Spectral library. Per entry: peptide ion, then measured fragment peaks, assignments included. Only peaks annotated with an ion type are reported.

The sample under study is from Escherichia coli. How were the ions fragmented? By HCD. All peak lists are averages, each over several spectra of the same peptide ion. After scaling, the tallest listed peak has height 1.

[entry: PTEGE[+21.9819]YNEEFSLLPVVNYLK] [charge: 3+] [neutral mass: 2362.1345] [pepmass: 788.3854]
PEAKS
102.055;0.26 imm E
120.081;0.92 imm F
129.102;0.36 y1-H2O
130.087;0.34 y1-NH3
136.076;0.80 imm Y
147.113;0.59 y1
169.134;0.77 int. PV-CO
171.113;0.76 a2
173.129;0.14 int. SL-CO
181.097;0.31 b2-H2O
183.150;0.12 int. LP-CO
187.072;0.10 int. EG
197.129;0.81 int. PV
199.108;0.35 b2
201.124;0.16 int. SL
211.145;0.14 int. LP
214.119;0.35 int. VN
231.098;0.11 int. TE
235.108;0.10 int. FS
260.197;0.42 y2
296.197;0.41 int. PVV
310.141;0.15 b3-H2O
310.213;0.09 int. LPV
313.188;0.14 int. VVN
328.151;0.09 b3
377.182;0.35 int. VNY
391.198;0.18 int. NYL
410.240;0.60 int. PVVN
416.751;0.23 y7 2+
423.261;0.31 y3
520.278;0.13 y4-NH3
536.195;0.31 b5
537.303;0.41 y4
573.304;0.46 int. PVVNY
636.372;0.51 y5
735.442;0.21 y6
815.471;0.10 y7-NH3
832.493;1.00 y7
942.351;0.12 b8
945.586;0.12 y8
1043.400;0.12 a9
1071.387;0.28 b9
1277.504;0.19 a11
1287.481;0.27 b11-H2O
1305.492;0.26 b11
//
Assignment confidence: 99%